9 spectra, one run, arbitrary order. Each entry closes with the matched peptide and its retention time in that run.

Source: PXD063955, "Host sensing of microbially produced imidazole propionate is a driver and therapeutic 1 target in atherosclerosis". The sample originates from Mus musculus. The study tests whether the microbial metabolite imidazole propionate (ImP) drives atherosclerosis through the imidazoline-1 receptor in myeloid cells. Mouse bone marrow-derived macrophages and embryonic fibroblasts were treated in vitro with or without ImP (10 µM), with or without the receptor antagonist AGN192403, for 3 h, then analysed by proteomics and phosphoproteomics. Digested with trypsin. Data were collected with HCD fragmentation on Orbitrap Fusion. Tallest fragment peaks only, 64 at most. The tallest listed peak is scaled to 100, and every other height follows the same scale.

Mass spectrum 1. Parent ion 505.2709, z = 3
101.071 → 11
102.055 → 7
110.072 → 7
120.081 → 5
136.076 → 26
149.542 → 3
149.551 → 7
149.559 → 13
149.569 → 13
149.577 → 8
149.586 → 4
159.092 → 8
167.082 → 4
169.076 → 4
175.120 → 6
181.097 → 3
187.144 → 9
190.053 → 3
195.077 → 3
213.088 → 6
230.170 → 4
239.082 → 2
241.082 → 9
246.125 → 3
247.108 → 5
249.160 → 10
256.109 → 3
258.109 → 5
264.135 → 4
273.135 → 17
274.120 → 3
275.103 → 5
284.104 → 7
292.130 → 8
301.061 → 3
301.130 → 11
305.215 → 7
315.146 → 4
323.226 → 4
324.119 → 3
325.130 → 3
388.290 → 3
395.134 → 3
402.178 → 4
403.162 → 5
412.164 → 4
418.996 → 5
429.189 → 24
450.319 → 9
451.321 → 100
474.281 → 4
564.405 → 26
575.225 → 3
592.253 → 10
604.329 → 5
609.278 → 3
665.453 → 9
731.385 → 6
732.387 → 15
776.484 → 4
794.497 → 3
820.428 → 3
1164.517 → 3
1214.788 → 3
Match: NWQYQETIK(tmtpro)
How sure: 99%
Runners-up: none
Annotation: y(1) (451.321), Imm-Y (136.076), y(2) (564.405), b(3) (429.189), a(2) (273.135), b(2) (301.130), Imm-Q (101.071), b(4) (592.253), y(3) (665.453), int. QY (292.130), Imm-W (159.092), Imm-E (102.055), whole tag (305.215), b(2)-NH3 (284.104), int. QE (258.109), int. WQ (315.146), y(4)-H2O (776.484), int. QY-CO (264.135), b(3)-NH3 (412.164), b(4)-NH3 (575.225), y(4) (794.497)
Retention time: 82.9 min

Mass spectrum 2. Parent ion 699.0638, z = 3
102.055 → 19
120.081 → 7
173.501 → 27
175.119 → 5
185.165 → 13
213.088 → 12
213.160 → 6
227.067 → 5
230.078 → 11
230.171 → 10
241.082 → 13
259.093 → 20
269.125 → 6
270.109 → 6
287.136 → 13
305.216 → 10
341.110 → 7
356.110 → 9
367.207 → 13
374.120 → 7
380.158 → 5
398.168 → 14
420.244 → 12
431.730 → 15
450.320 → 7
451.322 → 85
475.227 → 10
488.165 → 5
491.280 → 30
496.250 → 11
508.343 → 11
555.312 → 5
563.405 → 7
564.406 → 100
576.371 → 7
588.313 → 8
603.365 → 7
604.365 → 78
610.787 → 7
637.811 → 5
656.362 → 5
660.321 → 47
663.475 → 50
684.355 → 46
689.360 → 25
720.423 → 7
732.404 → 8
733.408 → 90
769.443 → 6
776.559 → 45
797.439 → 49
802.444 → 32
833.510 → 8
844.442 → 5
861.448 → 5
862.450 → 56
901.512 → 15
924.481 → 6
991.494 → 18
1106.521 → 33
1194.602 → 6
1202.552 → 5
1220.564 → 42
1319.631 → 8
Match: (tmtpro)-DALEEEDNVLVLK(tmtpro)
How sure: 99%
Runners-up: none
Annotation: y(2) (564.406), b(4) (733.408), y(1) (451.322), b(3) (604.365), b(5) (862.450), y(3) (663.475), y(4) (776.559), b(8) (1220.564), b(7) (1106.521), b(2) (491.280), int. EE (259.093), Imm-E (102.055), b(6) (991.494), int. EE-H2O (241.082), int. VL-CO (185.165), b(1) (420.244), int. DN (230.078), whole tag (305.216), int. EED-H2O (356.110), b(9) (1319.631), a(3) (576.371), int. EED (374.120), int. VL (213.160), int. EEDN (488.165), b(8)-H2O (1202.552), b(5)-H2O (844.442)
Retention time: 212.3 min

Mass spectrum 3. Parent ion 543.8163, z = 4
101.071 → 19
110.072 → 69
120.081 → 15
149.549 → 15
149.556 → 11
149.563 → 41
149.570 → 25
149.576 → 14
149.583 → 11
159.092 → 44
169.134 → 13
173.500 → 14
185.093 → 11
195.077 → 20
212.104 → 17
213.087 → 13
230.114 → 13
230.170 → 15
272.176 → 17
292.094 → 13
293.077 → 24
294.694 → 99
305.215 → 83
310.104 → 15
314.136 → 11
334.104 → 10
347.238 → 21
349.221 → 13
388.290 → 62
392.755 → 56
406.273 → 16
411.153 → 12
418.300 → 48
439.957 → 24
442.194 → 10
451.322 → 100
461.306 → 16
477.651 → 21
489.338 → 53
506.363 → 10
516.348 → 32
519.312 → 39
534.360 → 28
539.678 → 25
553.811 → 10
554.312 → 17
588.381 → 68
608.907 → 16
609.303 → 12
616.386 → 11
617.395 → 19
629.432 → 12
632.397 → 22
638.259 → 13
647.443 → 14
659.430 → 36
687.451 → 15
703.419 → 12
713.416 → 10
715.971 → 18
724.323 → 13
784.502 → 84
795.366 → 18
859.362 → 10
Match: NPDTQWITK(tmtpro)PVHK(tmtpro)
How sure: 99%
Runners-up: none
Annotation: y(1) (451.322), y(2)^2 (294.694), y(4) (784.502), whole tag (305.215), Imm-H (110.072), y(2) (588.381), y(4)^2 (392.755), Imm-W (159.092), y(6)^2 (659.430), int. TK(tmtpro)-H2O (516.348), int. TK(tmtpro) (534.360), y(8)^3 (539.678), y(6)^3 (439.957), y(7)^3 (477.651), b(2)-NH3 (195.077), Imm-Q (101.071), y(7)^2 (715.971), b(2) (212.104), y(5)^2 (608.907), y(5)^3 (406.273), b(3)-NH3 (310.104), y(3) (687.451), int. ITK(tmtpro) (647.443), int. PD (213.087), int. TQ (230.114), b(4)-NH3 (411.153), int. K(tmtpro)PV (629.432), int. PDT (314.136), int. PD-CO (185.093), int. TK(tmtpro)-CO (506.363), int. PDTQ (442.194)
Retention time: 80.2 min

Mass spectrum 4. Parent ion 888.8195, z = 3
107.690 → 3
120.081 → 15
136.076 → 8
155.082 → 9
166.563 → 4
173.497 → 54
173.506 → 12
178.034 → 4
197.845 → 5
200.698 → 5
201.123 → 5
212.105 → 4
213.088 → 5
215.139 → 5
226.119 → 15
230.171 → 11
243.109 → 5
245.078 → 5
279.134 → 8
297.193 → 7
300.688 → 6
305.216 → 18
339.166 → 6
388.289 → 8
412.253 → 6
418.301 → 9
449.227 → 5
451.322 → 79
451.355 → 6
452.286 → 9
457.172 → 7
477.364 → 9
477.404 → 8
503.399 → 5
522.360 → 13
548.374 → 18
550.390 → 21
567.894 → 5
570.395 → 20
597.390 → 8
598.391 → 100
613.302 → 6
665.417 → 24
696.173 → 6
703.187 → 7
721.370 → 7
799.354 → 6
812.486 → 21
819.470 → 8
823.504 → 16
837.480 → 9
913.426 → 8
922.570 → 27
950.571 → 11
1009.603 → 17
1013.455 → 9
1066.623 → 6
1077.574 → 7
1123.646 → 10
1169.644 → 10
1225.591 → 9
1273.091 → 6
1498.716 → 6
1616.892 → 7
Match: (tmtpro)-PPVPGAVSGGSGEVDELFDVK(tmtpro)
How sure: 99%
Runners-up: none
Annotation: b(3) (598.391), y(1) (451.322), b(7) (922.570), y(3) (665.417), y(2) (550.390), y(4) (812.486), a(3) (570.395), whole tag (305.216), b(8) (1009.603), b(6) (823.504), int. PGA (226.119), Imm-F (120.081), y(7) (1169.644), b(10) (1123.646), int. PG (155.082), b(9) (1066.623), int. DE (245.078)
Retention time: 264.9 min

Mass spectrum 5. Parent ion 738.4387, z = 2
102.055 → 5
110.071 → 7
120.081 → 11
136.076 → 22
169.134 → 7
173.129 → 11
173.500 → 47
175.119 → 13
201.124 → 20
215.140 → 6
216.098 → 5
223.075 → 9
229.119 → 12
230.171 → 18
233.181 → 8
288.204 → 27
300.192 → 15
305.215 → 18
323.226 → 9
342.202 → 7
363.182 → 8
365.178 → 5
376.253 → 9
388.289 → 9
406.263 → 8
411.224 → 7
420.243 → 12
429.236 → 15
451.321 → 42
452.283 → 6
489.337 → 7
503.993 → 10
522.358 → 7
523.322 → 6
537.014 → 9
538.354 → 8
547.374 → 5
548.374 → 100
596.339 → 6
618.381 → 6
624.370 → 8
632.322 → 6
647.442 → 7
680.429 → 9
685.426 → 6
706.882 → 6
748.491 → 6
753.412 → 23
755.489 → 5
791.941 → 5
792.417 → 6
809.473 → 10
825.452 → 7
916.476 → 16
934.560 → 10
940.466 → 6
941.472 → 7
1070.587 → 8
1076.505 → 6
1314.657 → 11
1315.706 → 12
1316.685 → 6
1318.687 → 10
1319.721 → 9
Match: SLVEIADTVPK(tmtpro)
How sure: 99%
Runners-up: none
Annotation: y(2) (548.374), y(1) (451.321), b(2) (201.124), whole tag (305.215), b(3) (300.192), b(4) (429.236), a(2) (173.129), y(6) (934.560), y(3) (647.442), b(4)-H2O (411.224), int. LVE (342.202), y(4) (748.491), Imm-E (102.055)
Retention time: 141.5 min

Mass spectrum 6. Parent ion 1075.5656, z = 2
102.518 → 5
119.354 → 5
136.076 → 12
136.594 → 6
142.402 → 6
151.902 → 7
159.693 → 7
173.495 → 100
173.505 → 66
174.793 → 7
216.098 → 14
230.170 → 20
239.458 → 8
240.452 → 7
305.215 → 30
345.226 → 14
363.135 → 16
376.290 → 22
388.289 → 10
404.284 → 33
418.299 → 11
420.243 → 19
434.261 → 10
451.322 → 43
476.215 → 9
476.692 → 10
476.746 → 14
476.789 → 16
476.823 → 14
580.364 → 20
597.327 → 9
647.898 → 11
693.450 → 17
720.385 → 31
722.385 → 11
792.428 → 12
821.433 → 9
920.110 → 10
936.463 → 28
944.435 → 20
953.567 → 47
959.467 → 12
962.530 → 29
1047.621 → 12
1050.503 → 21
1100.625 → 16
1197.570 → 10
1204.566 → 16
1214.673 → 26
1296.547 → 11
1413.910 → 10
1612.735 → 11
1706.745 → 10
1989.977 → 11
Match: (tmtpro)-VGSGDTN(deam)NFPYLEK(tmtpro)
How sure: 98%
Runners-up: none
Annotation: y(5) (953.567), y(1) (451.322), b(1) (404.284), b(5) (720.385), whole tag (305.215), b(7) (936.463), y(7) (1214.673), a(1) (376.290), b(8) (1050.503), y(2) (580.364), y(3) (693.450), y(6) (1100.625), Imm-Y (136.076), b(9) (1197.570), b(6) (821.433)
Retention time: 183.2 min

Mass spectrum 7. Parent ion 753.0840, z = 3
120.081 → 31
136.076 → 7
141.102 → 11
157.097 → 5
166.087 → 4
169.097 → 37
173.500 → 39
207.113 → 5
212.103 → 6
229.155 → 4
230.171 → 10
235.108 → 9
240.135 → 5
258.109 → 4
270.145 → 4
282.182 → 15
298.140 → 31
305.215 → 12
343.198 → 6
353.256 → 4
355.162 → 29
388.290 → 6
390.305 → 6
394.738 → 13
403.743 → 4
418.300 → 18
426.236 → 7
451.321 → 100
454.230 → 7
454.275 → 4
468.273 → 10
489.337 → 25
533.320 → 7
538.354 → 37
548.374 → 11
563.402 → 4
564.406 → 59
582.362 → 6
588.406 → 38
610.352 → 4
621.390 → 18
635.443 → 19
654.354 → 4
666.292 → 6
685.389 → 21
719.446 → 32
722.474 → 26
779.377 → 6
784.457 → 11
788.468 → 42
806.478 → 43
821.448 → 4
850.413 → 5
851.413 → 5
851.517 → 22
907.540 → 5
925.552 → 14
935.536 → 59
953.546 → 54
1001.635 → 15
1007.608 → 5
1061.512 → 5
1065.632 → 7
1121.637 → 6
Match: YAIC(cam)SALAASALPALVM(ox)SK(tmtpro)
How sure: 99%
Runners-up: none
Annotation: y(1) (451.321), y(2) (538.354), y(3) (685.389), y(3)-CH4SO (621.390), int. ALP (282.182), y(7)-CH4SO (1001.635), whole tag (305.215), y(4) (784.457), b(2) (235.108), y(7)^2 (533.320), y(7) (1065.632), Imm-Y (136.076), b(6) (666.292), y(3)^2 (343.198), b(7) (779.377), a(2) (207.113), b(8) (850.413), b(11)-H2O (1061.512)
Retention time: 267.8 min

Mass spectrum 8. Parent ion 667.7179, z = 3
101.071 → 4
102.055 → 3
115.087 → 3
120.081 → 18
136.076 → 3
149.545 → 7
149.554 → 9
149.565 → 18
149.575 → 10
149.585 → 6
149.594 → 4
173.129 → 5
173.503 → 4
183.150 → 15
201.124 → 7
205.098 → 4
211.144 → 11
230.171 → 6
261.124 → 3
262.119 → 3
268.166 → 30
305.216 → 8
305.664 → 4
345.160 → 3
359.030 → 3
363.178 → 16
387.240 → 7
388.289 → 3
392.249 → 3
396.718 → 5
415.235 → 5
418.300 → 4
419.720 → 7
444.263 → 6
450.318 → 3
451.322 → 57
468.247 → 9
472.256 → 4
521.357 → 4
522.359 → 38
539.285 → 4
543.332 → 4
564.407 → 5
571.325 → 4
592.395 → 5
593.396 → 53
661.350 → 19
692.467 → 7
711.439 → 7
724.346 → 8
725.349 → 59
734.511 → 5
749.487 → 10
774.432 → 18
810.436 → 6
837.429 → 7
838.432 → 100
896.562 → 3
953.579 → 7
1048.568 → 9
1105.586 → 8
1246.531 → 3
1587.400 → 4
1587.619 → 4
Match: (tmtpro)-SM(ox)ADIPLGFGVAAK(tmtpro)
How sure: 99%
Runners-up: none
Annotation: b(5) (838.432), b(4) (725.349), y(1) (451.322), y(3) (593.396), y(2) (522.359), int. PLG (268.166), b(4)-CH4SO (661.350), b(5)-CH4SO (774.432), Imm-F (120.081), int. IP-CO (183.150), int. IP (211.144), y(5) (749.487), b(7) (1048.568), whole tag (305.216), b(8) (1105.586), y(4) (692.467), y(7) (953.579), a(5) (810.436), int. PLGF (415.235), int. GF (205.098), int. PLGFGV (571.325), b(2) (539.285), int. PLGFG (472.256), y(6) (896.562), int. GFG (262.119), b(1) (392.249)
Retention time: 201.6 min

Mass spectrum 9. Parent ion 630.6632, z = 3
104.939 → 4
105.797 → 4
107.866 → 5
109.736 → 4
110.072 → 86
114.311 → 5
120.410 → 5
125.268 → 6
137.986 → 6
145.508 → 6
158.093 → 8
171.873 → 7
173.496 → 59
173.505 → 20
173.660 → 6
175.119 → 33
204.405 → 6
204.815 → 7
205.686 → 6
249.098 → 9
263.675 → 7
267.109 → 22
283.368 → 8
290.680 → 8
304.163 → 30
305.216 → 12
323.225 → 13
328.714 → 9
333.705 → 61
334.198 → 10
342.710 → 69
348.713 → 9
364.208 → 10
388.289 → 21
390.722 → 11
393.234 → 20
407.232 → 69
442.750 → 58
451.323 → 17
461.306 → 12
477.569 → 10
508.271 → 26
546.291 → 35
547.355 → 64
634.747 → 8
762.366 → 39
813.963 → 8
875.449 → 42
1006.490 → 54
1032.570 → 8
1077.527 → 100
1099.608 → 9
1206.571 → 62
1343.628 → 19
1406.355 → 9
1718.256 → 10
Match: NK(tmtpro)HEAMITDLEER
How sure: 99%
Runners-up: none
Annotation: y(9) (1077.527), Imm-H (110.072), b(3)^2 (342.710), b(4)^2 (407.232), b(2) (547.355), y(10) (1206.571), b(3)-H2O^2 (333.705), b(5)^2 (442.750), y(8) (1006.490), y(7) (875.449), y(6) (762.366), y(4) (546.291), y(1) (175.119), y(2) (304.163), b(6)^2 (508.271), int. HE (267.109), y(11) (1343.628), whole tag (305.216), b(3)-NH3^2 (334.198), int. HE-H2O (249.098), y(1)-NH3 (158.093)
Retention time: 39.0 min